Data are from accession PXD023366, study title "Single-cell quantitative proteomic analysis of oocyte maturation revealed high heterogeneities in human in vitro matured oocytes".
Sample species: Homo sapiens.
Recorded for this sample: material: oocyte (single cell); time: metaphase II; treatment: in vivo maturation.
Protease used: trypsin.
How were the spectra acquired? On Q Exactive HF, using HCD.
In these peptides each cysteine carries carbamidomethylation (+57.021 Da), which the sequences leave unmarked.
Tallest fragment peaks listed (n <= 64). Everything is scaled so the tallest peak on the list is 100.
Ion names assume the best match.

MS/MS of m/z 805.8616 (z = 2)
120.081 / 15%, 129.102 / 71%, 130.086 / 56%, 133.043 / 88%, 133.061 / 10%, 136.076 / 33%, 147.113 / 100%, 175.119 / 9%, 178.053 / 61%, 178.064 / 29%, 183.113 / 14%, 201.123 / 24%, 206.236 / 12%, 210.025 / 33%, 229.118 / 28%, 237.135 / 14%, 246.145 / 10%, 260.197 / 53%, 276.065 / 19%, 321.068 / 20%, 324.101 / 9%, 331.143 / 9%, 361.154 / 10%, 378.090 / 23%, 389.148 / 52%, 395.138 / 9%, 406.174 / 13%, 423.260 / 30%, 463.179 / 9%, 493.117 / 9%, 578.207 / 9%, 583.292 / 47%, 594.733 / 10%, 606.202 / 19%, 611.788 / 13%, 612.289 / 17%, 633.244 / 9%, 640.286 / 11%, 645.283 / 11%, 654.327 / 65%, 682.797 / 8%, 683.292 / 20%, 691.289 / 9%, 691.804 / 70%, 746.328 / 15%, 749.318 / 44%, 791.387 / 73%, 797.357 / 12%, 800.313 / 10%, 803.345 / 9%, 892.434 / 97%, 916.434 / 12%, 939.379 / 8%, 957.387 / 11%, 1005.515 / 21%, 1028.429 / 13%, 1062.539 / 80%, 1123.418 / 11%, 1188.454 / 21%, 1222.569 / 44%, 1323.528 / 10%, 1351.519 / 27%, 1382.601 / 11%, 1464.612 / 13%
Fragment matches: 129.10 y1-18; 130.09 y1-17; 133.04 imm(C(cam)); 136.08 imm(Y); 147.11 y1; 201.12 a2; 229.12 b2; 260.20 y2; 276.07 DC internal; 321.07 CC internal; 324.10 CY internal; 331.14 CGL internal; 361.15 a3; 378.09 CCG internal; 389.15 b3; 395.14 ACY internal; 423.26 y3; 493.12 DCCG internal; 578.21 a5; 583.29 y4; 594.73 b10^2; 606.20 b5; 611.79 y10^2; 612.29 y10^2 M+1; 654.33 y5; 682.80 y11-18^2; 683.29 y11-17^2; 691.80 y11^2; 749.32 y12^2; 791.39 y6; 892.43 y7; 939.38 b8-18; 957.39 b8; 1005.52 y8; 1028.43 b9; 1062.54 y9; 1188.45 b10; 1222.57 y10; 1323.53 a11; 1351.52 b11; 1382.60 y11; 1464.61 b12
Best candidate: LDCCGLTHACYLK (99%)
Formula: C67H107N19O21S3; Monoisotopic mass: 1609.7051 Da; Backbone bonds with an ion: 12 of 12; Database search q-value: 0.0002; Protein: NACHT, LRR and PYD domains-containing protein 5 (NLRP5, P59047); Position in protein: 873-885; Observed mass: 1609.709 Da; Order taken from the database: none